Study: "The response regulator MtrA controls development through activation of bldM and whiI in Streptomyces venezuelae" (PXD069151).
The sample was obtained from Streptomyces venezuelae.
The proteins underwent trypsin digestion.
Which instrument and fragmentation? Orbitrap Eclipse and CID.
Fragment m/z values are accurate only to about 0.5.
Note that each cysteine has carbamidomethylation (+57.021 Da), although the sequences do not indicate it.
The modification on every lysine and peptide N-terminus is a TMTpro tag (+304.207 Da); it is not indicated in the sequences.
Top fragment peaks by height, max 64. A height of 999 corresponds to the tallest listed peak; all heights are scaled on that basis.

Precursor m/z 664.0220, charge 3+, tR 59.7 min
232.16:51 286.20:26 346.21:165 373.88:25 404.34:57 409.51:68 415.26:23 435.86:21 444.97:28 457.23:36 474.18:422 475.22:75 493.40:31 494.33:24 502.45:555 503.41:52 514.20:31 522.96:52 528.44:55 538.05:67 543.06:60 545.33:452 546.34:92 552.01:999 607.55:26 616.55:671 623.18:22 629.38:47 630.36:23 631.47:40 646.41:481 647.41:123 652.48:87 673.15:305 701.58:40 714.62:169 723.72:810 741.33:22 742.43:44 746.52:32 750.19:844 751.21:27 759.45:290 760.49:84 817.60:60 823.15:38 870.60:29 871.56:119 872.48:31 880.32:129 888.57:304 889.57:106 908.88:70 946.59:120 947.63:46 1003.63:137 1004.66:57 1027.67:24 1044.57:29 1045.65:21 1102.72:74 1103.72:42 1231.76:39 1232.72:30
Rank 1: VVGADAEGVEITAQNGR (high)
Elemental formula: C77[13C]7H141N23[15N]2O30 | Monoisotopic mass: 1989.0452 Da | Precursor mass error: -0.5 ppm | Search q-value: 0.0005 | Organism: Streptomyces venezuelae | Neutral mass: 1989.044 Da | Order taken from the database: V2-A4, G16-R17
Explained peaks:
232.16 y2 +GR
346.21 y3 +N
474.18 y4 +Q
545.33 y5 +A
646.41 y6 +T
759.45 y7 +I
888.57 y8 +E
444.97 y8^2
1044.57 y10 +GV
522.96 y10^2
404.34 b1 +V
631.47 b4 +VGA
746.52 b5 +D
817.60 b6 +A
946.59 b7 +E
1003.63 b8 +G
502.45 b8^2
1102.72 b9 +V
552.01 b9^2
1231.76 b10 +E
616.55 b10^2
673.15 b11^2 +I
723.72 b12^2 +T
823.15 b14^2 +AQ
880.32 b15^2 +N
629.38 y6-17
742.43 y7-17
493.40 b8-18^2
714.62 b12-18^2
750.19 b13-18^2
475.22 y4 iso1
546.34 y5 iso1
630.36 y6-17 iso1
647.41 y6 iso1
760.49 y7 iso1
889.57 y8 iso1
947.63 b7 iso1
1004.66 b8 iso1
1045.65 y10 iso1
1103.72 b9 iso1
1232.72 b10 iso1